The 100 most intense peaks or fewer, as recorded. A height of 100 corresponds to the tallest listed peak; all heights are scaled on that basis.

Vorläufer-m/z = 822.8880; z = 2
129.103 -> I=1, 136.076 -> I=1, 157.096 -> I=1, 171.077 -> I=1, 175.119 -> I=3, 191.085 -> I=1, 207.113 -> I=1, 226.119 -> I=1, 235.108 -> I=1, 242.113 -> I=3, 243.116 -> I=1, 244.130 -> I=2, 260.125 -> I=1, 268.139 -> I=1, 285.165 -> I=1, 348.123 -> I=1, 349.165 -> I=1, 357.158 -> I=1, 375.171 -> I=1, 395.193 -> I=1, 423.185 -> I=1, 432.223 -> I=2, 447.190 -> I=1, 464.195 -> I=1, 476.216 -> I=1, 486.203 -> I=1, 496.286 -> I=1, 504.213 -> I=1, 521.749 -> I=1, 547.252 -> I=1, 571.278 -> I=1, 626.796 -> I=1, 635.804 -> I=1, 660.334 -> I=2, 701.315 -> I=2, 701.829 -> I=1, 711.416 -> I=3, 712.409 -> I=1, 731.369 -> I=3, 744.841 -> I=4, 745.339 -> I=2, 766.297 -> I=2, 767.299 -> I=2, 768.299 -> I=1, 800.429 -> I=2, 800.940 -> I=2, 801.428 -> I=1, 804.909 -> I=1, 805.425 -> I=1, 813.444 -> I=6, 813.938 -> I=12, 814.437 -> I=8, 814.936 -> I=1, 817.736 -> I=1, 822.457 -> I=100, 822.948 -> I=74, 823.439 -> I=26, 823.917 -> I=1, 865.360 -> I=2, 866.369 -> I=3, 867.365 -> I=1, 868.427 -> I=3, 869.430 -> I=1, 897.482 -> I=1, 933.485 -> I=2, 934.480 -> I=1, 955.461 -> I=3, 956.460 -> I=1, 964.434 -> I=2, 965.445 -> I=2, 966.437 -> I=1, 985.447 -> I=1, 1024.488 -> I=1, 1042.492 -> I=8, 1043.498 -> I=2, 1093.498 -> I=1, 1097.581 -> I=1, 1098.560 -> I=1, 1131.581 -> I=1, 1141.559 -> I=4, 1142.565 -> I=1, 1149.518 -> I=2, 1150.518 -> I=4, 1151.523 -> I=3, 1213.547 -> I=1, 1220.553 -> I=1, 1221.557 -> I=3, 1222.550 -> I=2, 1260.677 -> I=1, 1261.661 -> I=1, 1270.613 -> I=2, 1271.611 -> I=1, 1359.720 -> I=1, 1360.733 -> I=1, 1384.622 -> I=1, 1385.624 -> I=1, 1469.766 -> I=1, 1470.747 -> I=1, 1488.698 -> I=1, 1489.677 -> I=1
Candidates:
1) GVSMEVSSHALDQER [99%]
Mods: none
Precursor error: +2.5 ppm
Intensity explained: 17%
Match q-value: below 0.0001
Protein match: UDP-N-acetylmuramoyl-L-alanyl-D-glutamate--2,6-diaminopimelate ligase (murE, B2UPL3)
Taxon: Akkermansia muciniphila
Measured neutral mass: 1643.761 Da
Stretches of unproven order: G1-V2, Q13-E14
Peak identities: 129.103 = a(2), 157.096 = b(2), 175.119 = y(1), 226.119 = b(3)-18, 244.130 = b(3), 348.123 = internal SME, 357.158 = b(4)-18, 375.171 = b(4), 432.223 = y(3), 447.190 = internal VSME, 476.216 = a(5), 486.203 = b(5)-18, 504.213 = b(5), 521.749 = y(9)^2, 547.252 = y(4), 571.278 = y(10)^2, 626.796 = y(11)-18^2, 635.804 = y(11)^2, 660.334 = y(5), 701.315 = y(12)^2, 731.369 = y(6), 744.841 = y(13)^2, 745.339 = y(13)^2 M+1, 868.427 = y(7), 869.430 = y(7) M+1, 955.461 = y(8), 956.460 = y(8) M+1, 985.447 = b(10), 1024.488 = y(9)-18, 1042.492 = y(9), 1043.498 = y(9) M+1, 1141.559 = y(10), 1142.565 = y(10) M+1, 1213.547 = b(12), 1270.613 = y(11), 1271.611 = y(11) M+1, 1384.622 = y(12)-17, 1385.624 = y(12)-17 M+1, 1488.698 = y(13)
Apparently also in the isolation window: QRVYTVGEPTPLQR (2+, m/z 822.45): 285.165 = b(2), 711.416 = y(6), 897.482 = y(8), 933.485 = b(8), 1131.581 = b(10)

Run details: The origin of the sample is Akkermansia muciniphila ATCC BAA-835. Cell pellets lysed by sonication in Tris buffer, proteins reduced, alkylated and trypsin digested; peptides analysed by nanoLC-MS/MS on an nLC1000 with an Orbitrap Exploris 480. The protease here was trypsin. Fragmentation was carried out by HCD, with Orbitrap Exploris 480 as the instrument.